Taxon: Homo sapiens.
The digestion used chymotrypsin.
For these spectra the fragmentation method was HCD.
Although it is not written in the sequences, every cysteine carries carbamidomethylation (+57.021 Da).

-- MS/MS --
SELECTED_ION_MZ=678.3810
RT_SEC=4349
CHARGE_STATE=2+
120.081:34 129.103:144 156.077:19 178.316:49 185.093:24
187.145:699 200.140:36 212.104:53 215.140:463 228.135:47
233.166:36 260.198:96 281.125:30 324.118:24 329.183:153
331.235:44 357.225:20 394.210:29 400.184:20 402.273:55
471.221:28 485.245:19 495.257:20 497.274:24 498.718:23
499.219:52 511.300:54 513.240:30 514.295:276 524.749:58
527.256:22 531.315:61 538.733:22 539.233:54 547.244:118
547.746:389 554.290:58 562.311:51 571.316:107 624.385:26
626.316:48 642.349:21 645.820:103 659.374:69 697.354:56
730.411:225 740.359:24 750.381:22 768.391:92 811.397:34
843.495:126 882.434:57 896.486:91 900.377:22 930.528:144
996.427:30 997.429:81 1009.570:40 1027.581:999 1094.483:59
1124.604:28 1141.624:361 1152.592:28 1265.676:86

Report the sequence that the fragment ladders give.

The precursor appears at m/z 678.3810 with charge 2+; its neutral mass is 1354.747 Da.

Reading the y ions from the C-terminus, with water plus a proton (19.018) as the start:
y2 260.198: +241.180 = possibly K + L/I
y3 331.235: +71.037 = A
y4 402.273: +71.038 = A
y5 531.315: +129.042 = E
y6 659.374: +128.059 = Q
y7 730.411: +71.037 = A
y8 843.495: +113.084 = L/I
y9 930.528: +87.033 = S
y10 1027.581: +97.053 = P
y11 1141.624: +114.043 = N
Difference between MH+ and the last y ion: 214.13 = possibly L/I + T

The b series goes from the N-terminus, and its starting value is a proton (1.007):
b2 215.140: +214.133 = possibly L/I + T
b3 329.183: +114.043 = N

So far the sequence reads [gap 214.133]NPSLAQEAA[gap 241.180], with masses in place of the unread parts. I and L are not distinguished.

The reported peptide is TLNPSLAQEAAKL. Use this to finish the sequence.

- TL: calculated 214.132, observed 214.133
- KL: calculated 241.179, observed 241.180
The whole peptide comes to 1354.746 Da, against 1354.747 measured.

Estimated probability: 0.99
Identified fragments: 185.093 internal PS, 187.145 a2, 200.140 internal AK, 212.104 internal NP, 215.140 b2, 228.135 internal LN, 260.198 y2, 329.183 b3, 331.235 y3, 400.184 internal AQEA, 402.273 y4, 495.257 b5-H2O, 497.274 internal PSLAQ, 514.295 y10++, 531.315 y5, 562.311 y11-H2O++, 571.316 y11++, 626.316 internal PSLAQE, 642.349 y6-NH3, 659.374 y6, 730.411 y7, 843.495 y8, 930.528 y9, 1009.570 y10-H2O, 1027.581 y10, 1124.604 y11-NH3, 1141.624 y11